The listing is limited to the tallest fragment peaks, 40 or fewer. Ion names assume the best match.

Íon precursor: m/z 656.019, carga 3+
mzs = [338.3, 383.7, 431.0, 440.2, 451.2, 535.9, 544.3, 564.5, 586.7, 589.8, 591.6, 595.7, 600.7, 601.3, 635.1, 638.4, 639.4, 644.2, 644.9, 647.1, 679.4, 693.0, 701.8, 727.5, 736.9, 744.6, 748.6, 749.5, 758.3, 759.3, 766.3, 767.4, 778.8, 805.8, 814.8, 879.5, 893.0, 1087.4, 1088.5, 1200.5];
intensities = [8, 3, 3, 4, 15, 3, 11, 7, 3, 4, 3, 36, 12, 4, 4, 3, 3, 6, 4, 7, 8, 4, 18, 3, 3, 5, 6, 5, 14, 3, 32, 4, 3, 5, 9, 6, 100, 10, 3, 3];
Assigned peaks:
338.3,y2
383.7,y6 2+
440.2,y7 2+
451.2,y3
544.3,b9 2+
564.5,y4
595.7,b15 3+
600.7,b10 2+
679.4,y5
701.8,b12 2+
758.3,b13 2+
766.3,y6
767.4,y6 M+1
814.8,b14 2+
879.5,y7
893.0,b15 2+
1087.4,b9
1088.5,b9 M+1
1200.5,b10
Top hit: IDINHFFSILSDIIRY
Conf.: fairly confident, 90%
Chemical formula: C93H140N22O25; Backbone bonds with an ion: 7 of 15; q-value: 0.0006; Observed mass: 1965.035 Da; Order taken from the database: I1-I9

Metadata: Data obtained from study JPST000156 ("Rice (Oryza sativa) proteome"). Sample: Oryza sativa. The sample: material: undifferentiated cultured cells; extract: tryptic digest. Digestion enzyme: trypsin. Analysis was carried out on LTQ Orbitrap. Fragment tolerance: 0.5 m/z.